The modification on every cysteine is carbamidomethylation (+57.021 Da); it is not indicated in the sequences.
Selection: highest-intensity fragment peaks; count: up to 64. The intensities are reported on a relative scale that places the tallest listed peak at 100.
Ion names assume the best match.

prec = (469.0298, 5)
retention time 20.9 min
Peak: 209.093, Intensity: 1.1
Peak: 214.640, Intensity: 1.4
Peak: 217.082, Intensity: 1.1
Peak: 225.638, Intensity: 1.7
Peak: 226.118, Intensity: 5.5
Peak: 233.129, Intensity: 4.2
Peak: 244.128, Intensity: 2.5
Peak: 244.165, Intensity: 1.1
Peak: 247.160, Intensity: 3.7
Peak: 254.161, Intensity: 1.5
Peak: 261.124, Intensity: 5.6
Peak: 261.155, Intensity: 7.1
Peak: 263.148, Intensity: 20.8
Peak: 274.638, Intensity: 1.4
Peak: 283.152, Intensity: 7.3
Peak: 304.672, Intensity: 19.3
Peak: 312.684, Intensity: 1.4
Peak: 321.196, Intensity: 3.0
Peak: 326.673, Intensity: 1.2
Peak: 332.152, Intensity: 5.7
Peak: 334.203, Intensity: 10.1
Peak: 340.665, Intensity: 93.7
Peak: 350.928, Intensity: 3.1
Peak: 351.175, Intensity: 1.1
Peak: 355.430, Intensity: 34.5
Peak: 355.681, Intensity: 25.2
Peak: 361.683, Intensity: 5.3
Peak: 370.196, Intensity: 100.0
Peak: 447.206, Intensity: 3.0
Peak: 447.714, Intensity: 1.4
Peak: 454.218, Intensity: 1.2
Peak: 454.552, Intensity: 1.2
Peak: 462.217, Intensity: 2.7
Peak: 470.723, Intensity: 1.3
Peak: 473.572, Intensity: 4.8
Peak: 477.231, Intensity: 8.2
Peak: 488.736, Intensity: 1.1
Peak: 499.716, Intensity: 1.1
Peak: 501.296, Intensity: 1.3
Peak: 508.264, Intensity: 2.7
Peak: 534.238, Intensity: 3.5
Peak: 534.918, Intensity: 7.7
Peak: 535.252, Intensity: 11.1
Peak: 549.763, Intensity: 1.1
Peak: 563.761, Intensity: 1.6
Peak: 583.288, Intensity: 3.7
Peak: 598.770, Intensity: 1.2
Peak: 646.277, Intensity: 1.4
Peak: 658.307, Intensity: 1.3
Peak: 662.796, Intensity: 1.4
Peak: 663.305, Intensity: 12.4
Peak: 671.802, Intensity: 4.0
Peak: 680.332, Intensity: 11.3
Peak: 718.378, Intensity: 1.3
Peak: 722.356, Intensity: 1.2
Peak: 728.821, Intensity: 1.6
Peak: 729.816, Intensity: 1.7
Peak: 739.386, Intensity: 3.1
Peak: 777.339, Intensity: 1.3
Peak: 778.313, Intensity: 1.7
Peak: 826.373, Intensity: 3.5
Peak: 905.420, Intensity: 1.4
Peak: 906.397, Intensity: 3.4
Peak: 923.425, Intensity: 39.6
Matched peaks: 261.16 -> y2; 477.23 -> y4; 663.31 -> y5; 826.37 -> y6; 923.43 -> y7; 462.22 -> y7++; 534.92 -> y12+++; 254.16 -> b2; 263.15 -> b4++; 312.68 -> b5++; 739.39 -> b6; 370.20 -> b6++; 473.57 -> b11+++; 244.13 -> y2-NH3; 646.28 -> y5-NH3; 905.42 -> y7-H2O; 906.40 -> y7-NH3; 508.26 -> b4-NH3; 722.36 -> b6-NH3; 361.68 -> b6-NH3++; 217.08 -> SE internal; 233.13 -> PY-CO internal; 261.12 -> PY internal; 447.21 -> PYW internal; 534.24 -> PYWS internal; 535.25 -> y12+++ M+1
What it could be:
* RPRDVDHRRDDPYWSENK [confident]
Mods: none
Chemical formula: C99H149N35O32
Precursor mass error: +0.8 ppm
Explained intensity: 50%

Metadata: Sample: Homo sapiens. The sample: strain: U2OS; treatment: hydroxyurea; time: 2 h; extract: His10-SUMO-2 conjugate purification (denaturing). Proteins were digested with trypsin. Dissociation method: HCD.